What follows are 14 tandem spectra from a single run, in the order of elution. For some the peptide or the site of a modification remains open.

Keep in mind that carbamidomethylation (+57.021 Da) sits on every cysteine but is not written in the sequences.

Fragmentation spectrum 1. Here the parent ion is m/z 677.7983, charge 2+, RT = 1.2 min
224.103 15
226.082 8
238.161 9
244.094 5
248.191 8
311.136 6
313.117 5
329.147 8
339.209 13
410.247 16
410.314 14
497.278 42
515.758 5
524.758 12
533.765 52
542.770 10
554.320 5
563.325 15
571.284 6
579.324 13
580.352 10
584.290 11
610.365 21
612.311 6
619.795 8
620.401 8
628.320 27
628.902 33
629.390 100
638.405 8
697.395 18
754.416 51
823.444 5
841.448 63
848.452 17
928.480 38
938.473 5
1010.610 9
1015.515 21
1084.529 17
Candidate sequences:
1. ATS[Phospho]SSSGSLSATGR[Label:13C(6)]	80%
Peak identities: 238.161: y2; 339.209: y3; 410.247: y4; 497.278: y5; 610.365: y6; 697.395: y7; 754.416: y8; 841.448: y9; 928.480: y10; 1015.515: y11; 823.444: y9-H2O; 1084.529: y12-H3PO4; 542.770: y12-H3PO4^2+; 329.147: b4-H3PO4

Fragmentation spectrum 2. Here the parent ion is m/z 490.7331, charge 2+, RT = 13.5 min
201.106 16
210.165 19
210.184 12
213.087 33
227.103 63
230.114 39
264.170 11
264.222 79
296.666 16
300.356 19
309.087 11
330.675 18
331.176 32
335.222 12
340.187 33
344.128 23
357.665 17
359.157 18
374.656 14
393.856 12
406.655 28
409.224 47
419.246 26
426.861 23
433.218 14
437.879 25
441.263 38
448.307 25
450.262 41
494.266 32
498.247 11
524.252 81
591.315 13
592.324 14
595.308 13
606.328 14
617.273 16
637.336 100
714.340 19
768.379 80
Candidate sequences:
1. DPMIDNNR[Label:13C(6)]	99%
Molecular formula: C32[13C]6H63N13O15S | Precursor error: +2.8 ppm | Intensity explained: 33% | Backbone bonds with an ion: 5 of 7 | Organism: Homo sapiens
Peak identities: 409.224: y3; 524.252: y4; 637.336: y5; 768.379: y6; 433.218: y7^2+; 213.087: b2; 344.128: b3

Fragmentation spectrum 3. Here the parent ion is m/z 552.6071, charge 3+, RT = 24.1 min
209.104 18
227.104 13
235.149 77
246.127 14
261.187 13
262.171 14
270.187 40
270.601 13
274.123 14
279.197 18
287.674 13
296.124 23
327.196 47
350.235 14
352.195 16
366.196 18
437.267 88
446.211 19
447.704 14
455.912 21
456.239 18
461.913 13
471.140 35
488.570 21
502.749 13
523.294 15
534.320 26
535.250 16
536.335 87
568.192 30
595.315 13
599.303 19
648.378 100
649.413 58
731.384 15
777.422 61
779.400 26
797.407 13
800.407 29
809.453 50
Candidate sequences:
1. K[Label:2H(4)]HPSS[Phospho]PECLVSAQK[Label:2H(4)]	80%
2. K[Label:2H(4)]HPS[Phospho]SPECLVSAQK[Label:2H(4)]	20%
Too few site-determining ions to place the modification firmly.
Organism: Homo sapiens
Peak identities for the leading candidate: 279.197: y2; 350.235: y3; 437.267: y4; 536.335: y5; 809.453: y7; 270.187: b2; 261.187: y2-H2O; 262.171: y2-NH3; 523.294: b5-H3PO4

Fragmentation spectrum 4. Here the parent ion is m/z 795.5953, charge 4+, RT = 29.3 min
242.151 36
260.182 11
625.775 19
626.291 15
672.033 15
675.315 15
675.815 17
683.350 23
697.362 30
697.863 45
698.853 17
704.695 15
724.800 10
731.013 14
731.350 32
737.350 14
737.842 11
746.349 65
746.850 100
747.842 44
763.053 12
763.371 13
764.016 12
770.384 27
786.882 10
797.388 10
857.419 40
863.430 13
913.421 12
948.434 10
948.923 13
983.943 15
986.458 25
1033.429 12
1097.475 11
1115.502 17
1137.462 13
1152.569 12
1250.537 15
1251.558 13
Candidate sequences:
1. GSLT[Phospho]PHPAACDK[Label:2H(4)]DGQTDSAAEESSSQETSK[Label:2H(4)]	35%
2. GS[Phospho]LTPHPAACDK[Label:2H(4)]DGQTDSAAEESSSQETSK[Label:2H(4)]	10%
3. GSLTPHPAACDK[Label:2H(4)]DGQTDS[Phospho]AAEESSSQETSK[Label:2H(4)]	10%
4. GSLTPHPAACDK[Label:2H(4)]DGQT[Phospho]DSAAEESSSQETSK[Label:2H(4)]	5%
Too few site-determining ions to place the modification firmly.
Peak identities for the leading candidate: 683.350: y6; 770.384: y7; 857.419: y8; 986.458: y9; 1115.502: y10; 948.434: b19-H3PO4^2+; 983.943: b20-H3PO4^2+

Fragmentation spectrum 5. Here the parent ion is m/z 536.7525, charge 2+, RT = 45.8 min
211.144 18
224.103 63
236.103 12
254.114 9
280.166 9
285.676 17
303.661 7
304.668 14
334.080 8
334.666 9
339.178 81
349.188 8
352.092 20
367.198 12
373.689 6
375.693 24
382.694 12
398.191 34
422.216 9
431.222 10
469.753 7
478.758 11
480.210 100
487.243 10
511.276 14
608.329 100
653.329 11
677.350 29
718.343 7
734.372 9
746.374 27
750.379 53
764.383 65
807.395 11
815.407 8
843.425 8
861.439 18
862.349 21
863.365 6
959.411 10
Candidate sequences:
1. LPSS[Phospho]PLGCR[Label:13C(6)]	98%
Molecular formula: C35[13C]6H72N13O16PS | Precursor error: +2.3 ppm | Intensity explained: 61% | Backbone bonds with an ion: 5 of 8 | Organism: Homo sapiens
Peak identities: 398.191: y3; 511.276: y4; 608.329: y5; 304.668: y5^2+; 959.411: y8; 480.210: y8^2+; 211.144: b2; 677.350: y6-H3PO4; 339.178: y6-H3PO4^2+; 764.383: y7-H3PO4; 382.694: y7-H3PO4^2+; 861.439: y8-H3PO4; 431.222: y8-H3PO4^2+; 280.166: b3-H2O; 367.198: b4-H3PO4; 334.080: internal PSS[Phospho]-H2O; 352.092: internal PSS[Phospho]

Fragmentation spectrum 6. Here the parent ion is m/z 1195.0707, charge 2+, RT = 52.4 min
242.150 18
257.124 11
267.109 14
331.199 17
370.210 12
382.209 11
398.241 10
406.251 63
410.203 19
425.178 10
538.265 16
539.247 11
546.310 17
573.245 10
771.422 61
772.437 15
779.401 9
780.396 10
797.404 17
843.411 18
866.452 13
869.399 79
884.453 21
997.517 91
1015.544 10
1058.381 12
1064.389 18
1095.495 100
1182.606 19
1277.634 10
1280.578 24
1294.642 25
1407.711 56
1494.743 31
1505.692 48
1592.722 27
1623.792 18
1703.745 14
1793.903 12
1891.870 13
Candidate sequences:
1. LQQGAGLESPQGQPEPGAAS[Phospho]PQR[Label:13C(6)]	99%
Molecular formula: C90[13C]6H156N31O38P | Precursor error: +4.3 ppm | Intensity explained: 82% | Backbone bonds with an ion: 10 of 22 | Organism: Homo sapiens
Peak identities: 406.251: y3; 573.245: y4; 869.399: y8; 1095.495: y10; 1280.578: y12; 1505.692: y14; 1592.722: y15; 1891.870: y18; 242.150: b2; 370.210: b3; 884.453: b9; 1294.642: b13; 546.310: y5-H3PO4; 771.422: y8-H3PO4; 997.517: y10-H3PO4; 1182.606: y12-H3PO4; 1407.711: y14-H3PO4; 1494.743: y15-H3PO4; 1623.792: y16-H3PO4; 1703.745: y16-H2O; 1793.903: y18-H3PO4; 410.203: b4-NH3; 538.265: b6-NH3; 779.401: b8-H2O; 780.396: b8-NH3; 257.124: internal QQ

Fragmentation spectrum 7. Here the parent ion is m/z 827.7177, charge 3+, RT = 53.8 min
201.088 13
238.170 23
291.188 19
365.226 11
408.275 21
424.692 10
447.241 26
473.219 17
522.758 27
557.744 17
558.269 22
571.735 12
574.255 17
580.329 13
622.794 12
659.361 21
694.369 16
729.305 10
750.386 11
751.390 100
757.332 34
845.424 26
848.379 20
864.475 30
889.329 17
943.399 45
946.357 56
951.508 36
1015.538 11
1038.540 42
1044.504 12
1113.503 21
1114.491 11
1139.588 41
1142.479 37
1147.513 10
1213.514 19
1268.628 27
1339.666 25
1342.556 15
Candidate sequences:
1. R[Label:13C(6)]QSS[Phospho]PSCGPVAETSSIGNGDGISK[Label:2H(4)]	75%
2. R[Label:13C(6)]QS[Phospho]SPSCGPVAETSSIGNGDGISK[Label:2H(4)]	20%
Too few site-determining ions to place the modification firmly.
Organism: Homo sapiens
Peak identities for the leading candidate: 238.170: y2; 408.275: y4; 580.329: y6; 694.369: y7; 751.390: y8; 864.475: y9; 951.508: y10; 1038.540: y11; 1139.588: y12; 1268.628: y13; 1339.666: y14; 291.188: b2; 729.305: b6; 889.329: b7; 946.357: b8; 1142.479: b10; 1213.514: b11; 1342.556: b12; 447.241: b4-H3PO4; 848.379: b8-H3PO4; 424.692: b8-H3PO4^2+; 473.219: b9-H3PO4^2+; 1044.504: b10-H3PO4; 522.758: b10-H3PO4^2+; 558.269: b11-H3PO4^2+; 622.794: b12-H3PO4^2+; 1114.491: a10; 201.088: internal AE

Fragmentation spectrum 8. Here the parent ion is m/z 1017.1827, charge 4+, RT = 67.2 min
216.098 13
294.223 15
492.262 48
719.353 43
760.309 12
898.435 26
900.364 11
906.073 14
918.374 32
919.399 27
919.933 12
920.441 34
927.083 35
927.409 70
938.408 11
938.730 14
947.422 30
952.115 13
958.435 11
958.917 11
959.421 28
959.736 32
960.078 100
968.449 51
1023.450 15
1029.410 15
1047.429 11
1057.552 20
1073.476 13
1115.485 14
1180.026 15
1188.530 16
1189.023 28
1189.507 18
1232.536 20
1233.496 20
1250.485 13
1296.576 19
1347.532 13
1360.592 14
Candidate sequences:
1. K[Label:2H(4)]DDENIPMETEETHLEETTESQQNGEEGTST[Phospho]PEDK[Label:2H(4)]	45%
2. K[Label:2H(4)]DDENIPMETEETHLEETTESQQNGEEGTS[Phospho]TPEDK[Label:2H(4)]	40%
Too few site-determining ions to place the modification firmly.
Organism: Homo sapiens
Peak identities for the leading candidate: 492.262: y4; 760.309: y6; 918.374: y8; 1047.429: y9; 1233.496: y11; 1347.532: y12; 719.353: b6; 958.435: b16^2+; 1073.476: b18^2+; 1188.530: b20^2+; 900.364: y8-H2O; 1029.410: y9-H2O; 1115.485: b19-NH3^2+; 1180.026: b20-NH3^2+; 1189.023: b20^2+ iso1

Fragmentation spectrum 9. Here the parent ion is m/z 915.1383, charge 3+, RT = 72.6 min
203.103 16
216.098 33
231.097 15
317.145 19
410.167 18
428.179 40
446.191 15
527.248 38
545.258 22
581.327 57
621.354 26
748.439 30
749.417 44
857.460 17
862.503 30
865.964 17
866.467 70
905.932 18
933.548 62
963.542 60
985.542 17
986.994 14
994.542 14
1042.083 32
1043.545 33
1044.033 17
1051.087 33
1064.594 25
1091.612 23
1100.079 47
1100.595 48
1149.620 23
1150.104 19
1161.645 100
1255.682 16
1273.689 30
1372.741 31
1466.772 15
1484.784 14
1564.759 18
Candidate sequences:
1. ETSQVILR[Label:13C(6)]PSSS[Phospho]PNPTTIQNENLK[Label:2H(4)]	60%
2. ETSQVILR[Label:13C(6)]PSS[Phospho]SPNPTTIQNENLK[Label:2H(4)]	20%
3. ETSQVILR[Label:13C(6)]PS[Phospho]SSPNPTTIQNENLK[Label:2H(4)]	15%
Too few site-determining ions to place the modification firmly.
Organism: Homo sapiens
Peak identities for the leading candidate: 621.354: y5; 749.417: y6; 862.503: y7; 963.542: y8; 1064.594: y9; 1161.645: y10; 581.327: y10^2+; 1372.741: y12; 905.932: y16^2+; 986.994: y17^2+; 1043.545: y18^2+; 1100.079: y19^2+; 1149.620: y20^2+; 231.097: b2; 446.191: b4; 545.258: b5; 933.548: b8; 994.542: y18-H3PO4^2+; 1051.087: y19-H3PO4^2+; 428.179: b4-H2O; 527.248: b5-H2O; 1273.689: b12-H3PO4; 1484.784: b14-H3PO4; 1564.759: b14-H2O; 203.103: a2; 216.098: internal SQ; 317.145: internal TSQ

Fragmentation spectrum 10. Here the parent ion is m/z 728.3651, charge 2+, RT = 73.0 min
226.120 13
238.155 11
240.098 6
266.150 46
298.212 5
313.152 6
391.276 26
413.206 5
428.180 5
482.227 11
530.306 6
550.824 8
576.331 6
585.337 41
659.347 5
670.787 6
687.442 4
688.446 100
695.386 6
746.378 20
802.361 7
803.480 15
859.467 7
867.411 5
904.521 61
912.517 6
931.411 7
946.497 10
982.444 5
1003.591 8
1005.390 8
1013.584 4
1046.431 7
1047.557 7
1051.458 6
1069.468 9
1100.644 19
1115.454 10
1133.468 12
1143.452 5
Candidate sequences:
1. STS[Phospho]PVTDPSIPIR[Label:13C(6)]	95%
Molecular formula: C53[13C]6H101N16O24P | Precursor error: +2.9 ppm | Intensity explained: 51% | Backbone bonds with an ion: 6 of 12 | Organism: Homo sapiens
Peak identities: 391.276: y3; 688.446: y6; 803.480: y7; 904.521: y8; 1003.591: y9; 1100.644: y10; 550.824: y10^2+; 585.337: y11-H3PO4^2+; 413.206: internal PVTD

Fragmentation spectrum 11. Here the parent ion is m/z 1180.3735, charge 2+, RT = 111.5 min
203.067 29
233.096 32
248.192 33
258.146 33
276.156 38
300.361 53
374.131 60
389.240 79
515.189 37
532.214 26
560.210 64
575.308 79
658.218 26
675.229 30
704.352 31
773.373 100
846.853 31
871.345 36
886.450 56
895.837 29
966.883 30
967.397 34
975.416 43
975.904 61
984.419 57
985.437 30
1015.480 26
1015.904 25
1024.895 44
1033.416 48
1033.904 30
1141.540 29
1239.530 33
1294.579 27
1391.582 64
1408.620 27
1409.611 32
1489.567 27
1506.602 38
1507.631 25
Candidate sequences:
1. DSGNWDT[Phospho]S[Phospho]GS[Phospho]ELS[Phospho]EGELEK	98%
Molecular formula: C83H130N22O50P4 | Precursor error: +2.9 ppm | Intensity explained: 51% | Backbone bonds with an ion: 10 of 18 | Organism: Homo sapiens
Peak identities: 276.156: y2; 389.240: y3; 575.308: y5; 704.352: y6; 871.345: y7; 984.419: y8; 203.067: b2; 374.131: b4; 560.210: b5; 675.229: b6; 258.146: y2-H2O; 773.373: y7-H3PO4; 886.450: y8-H3PO4; 967.397: y8-NH3; 1015.480: y9-H3PO4; 1239.530: y11-H3PO4; 658.218: b6-NH3; 532.214: a5

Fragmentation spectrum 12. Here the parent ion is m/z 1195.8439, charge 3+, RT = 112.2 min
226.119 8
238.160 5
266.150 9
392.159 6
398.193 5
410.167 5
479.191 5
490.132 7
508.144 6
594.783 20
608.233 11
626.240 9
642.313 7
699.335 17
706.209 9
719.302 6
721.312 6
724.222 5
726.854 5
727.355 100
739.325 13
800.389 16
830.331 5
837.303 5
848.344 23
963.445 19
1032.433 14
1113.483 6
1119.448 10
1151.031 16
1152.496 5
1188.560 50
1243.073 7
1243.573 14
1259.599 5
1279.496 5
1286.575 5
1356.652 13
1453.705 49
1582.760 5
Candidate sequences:
1. QAS[Phospho]TGSELCSPSPGSGSFGEEPPAPQYTGPFCGR[Label:13C(6)]	65%
2. QAST[Phospho]GSELCSPSPGSGSFGEEPPAPQYTGPFCGR[Label:13C(6)]	15%
3. QASTGS[Phospho]ELCSPSPGSGSFGEEPPAPQYTGPFCGR[Label:13C(6)]	10%
Too few site-determining ions to place the modification firmly.
Organism: Homo sapiens
Peak identities for the leading candidate: 238.160: y2; 398.193: y3; 642.313: y5; 699.335: y6; 800.389: y7; 963.445: y8; 1188.560: y10; 594.783: y10^2+; 1259.599: y11; 1356.652: y12; 1453.705: y13; 727.355: y13^2+; 1582.760: y14; 1151.031: y22^2+; 1243.073: y24^2+; 1286.575: y25^2+; 508.144: b5-NH3; 724.222: b7-NH3; 837.303: b8-NH3; 226.119: internal PQ; 266.150: internal PPA; 1243.573: y24^2+ iso1

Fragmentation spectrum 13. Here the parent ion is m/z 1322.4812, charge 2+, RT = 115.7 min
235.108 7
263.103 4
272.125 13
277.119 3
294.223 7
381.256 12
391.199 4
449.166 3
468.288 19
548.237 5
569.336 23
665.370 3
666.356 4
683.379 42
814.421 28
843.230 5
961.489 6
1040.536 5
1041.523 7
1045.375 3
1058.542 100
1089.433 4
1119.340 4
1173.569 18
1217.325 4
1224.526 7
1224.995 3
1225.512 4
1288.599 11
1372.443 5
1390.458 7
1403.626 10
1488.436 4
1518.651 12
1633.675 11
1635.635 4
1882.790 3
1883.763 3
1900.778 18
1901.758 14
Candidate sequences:
1. GVDFES[Phospho]S[Phospho]EDDDDDPFMNTSSLR[Label:13C(6)]	99%
Molecular formula: C95[13C]6H150N26O51P2S | Precursor error: +5.2 ppm | Intensity explained: 79% | Backbone bonds with an ion: 15 of 21 | Organism: Homo sapiens
Peak identities: 294.223: y2; 381.256: y3; 468.288: y4; 569.336: y5; 683.379: y6; 814.421: y7; 961.489: y8; 1058.542: y9; 1173.569: y10; 1288.599: y11; 1403.626: y12; 1518.651: y13; 1633.675: y14; 272.125: b3; 548.237: b5; 665.370: y6-H2O; 666.356: y6-NH3; 1040.536: y9-H2O; 1041.523: y9-NH3; 1488.436: b13-H3PO4; 235.108: internal DF-CO; 263.103: internal DF; 277.119: internal FE

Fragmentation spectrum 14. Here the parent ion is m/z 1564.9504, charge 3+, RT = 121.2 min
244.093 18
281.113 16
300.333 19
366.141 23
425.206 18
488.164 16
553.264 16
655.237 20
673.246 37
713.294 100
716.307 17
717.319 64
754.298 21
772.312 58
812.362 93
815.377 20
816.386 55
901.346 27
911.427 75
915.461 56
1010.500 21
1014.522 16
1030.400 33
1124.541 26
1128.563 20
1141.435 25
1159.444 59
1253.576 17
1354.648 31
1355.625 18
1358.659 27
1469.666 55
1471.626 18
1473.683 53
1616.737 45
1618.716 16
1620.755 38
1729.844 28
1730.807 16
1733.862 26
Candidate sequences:
1. DGAEDGQVEEEPLNS[Phospho]EDDVS[Phospho]DEEGQELFDTENVVVCQYDK picked at isotope +1	85%
Molecular formula: C186H281N47O89P2S | Intensity explained: 60% | Backbone bonds with an ion: 18 of 39 | Organism: Homo sapiens
Peak identities: 425.206: y3; 553.264: y4; 713.294: y5; 812.362: y6; 911.427: y7; 1010.500: y8; 1124.541: y9; 1253.576: y10; 1354.648: y11; 1469.666: y12; 1616.737: y13; 244.093: b3; 488.164: b5; 673.246: b7; 772.312: b8; 901.346: b9; 1030.400: b10; 1159.444: b11; 655.237: b7-H2O; 754.298: b8-H2O; 1141.435: b11-H2O

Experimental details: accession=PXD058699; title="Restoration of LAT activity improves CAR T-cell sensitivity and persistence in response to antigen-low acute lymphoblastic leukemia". The specimen is from Homo sapiens. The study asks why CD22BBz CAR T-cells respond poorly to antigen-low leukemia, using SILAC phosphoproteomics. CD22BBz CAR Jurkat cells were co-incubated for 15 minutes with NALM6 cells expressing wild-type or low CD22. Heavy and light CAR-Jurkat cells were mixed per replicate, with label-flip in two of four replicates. Recorded for this sample: strain: Jurkat (CD22BBz CAR clone) co-incubated with NALM6; material: cells; time: 15 min co-incubation; extract: phosphopeptides (TiO2 and Fe-NTA enrichment); fraction: high pH fraction 6. enzyme=trypsin. Setup: Q Exactive HF-X, HCD.